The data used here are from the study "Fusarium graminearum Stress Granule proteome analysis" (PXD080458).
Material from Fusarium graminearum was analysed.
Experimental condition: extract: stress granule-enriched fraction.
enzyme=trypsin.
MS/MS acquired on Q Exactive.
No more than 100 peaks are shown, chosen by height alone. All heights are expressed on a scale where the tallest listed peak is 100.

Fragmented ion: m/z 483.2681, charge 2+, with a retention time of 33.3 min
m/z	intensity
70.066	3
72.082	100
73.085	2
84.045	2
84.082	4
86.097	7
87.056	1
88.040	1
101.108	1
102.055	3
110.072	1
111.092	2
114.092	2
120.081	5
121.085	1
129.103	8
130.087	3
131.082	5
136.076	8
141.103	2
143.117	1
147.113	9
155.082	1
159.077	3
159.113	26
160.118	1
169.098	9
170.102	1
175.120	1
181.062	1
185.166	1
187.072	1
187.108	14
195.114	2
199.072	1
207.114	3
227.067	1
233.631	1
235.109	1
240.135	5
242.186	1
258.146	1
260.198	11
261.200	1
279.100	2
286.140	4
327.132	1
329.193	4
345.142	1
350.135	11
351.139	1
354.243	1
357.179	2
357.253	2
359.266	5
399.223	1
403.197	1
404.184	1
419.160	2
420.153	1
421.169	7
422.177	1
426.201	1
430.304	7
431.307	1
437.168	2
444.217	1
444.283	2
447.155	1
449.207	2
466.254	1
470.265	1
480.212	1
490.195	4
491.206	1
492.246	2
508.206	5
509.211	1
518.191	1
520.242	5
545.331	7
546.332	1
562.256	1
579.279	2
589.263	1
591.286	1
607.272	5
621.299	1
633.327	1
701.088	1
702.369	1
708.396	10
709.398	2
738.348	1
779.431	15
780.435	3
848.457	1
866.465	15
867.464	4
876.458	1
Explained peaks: y1 147.113 | y2 260.198 | y3 359.266 | y4 430.304 | y5 545.331 | y6 708.396 | y7 779.431 | y8 866.465 | b2 187.108 | b3 258.146 | b6 607.272 | y1-H2O 129.103 | y1-NH3 130.087 | y2-H2O 242.186 | y8-H2O 848.457 | b2-H2O 169.098 | b3-H2O 240.135 | b4-H2O 403.197 | b6-H2O 589.263 | a2 159.113 | a6 579.279 | internal SA-CO 131.082 | internal SA 159.077 | internal DA 187.072 | internal AY-CO 207.114 | internal AY 235.109 | internal YD 279.100 | internal DAV 286.140 | internal AYD 350.135 | internal DAVL 399.223 | internal SAYD 437.168 | internal YDAV 449.207 | imm(V) 72.082 | imm(K-NH3) 84.082 | imm(L/I) 86.097 | imm(D) 88.040 | imm(K) 101.108 | imm(Y) 136.076 | imm(V) isotope 73.085 | a2 isotope 160.118 | b2-H2O isotope 170.102 | y2 isotope 261.200 | internal AYD isotope 351.139 | y4 isotope 431.307 | y5 isotope 546.332 | y6 isotope 709.398 | y7 isotope 780.435 | y8 isotope 867.464
Possible sequences:
- VSAYDAVLK (0.99)
Modifications: none | Theoretical neutral mass: 964.5229 Da | Cleavages seen: 8 of 8 | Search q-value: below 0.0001 | Organism: Gibberella zeae | Measured neutral mass: 964.522 Da | Residues whose order the peaks leave open: none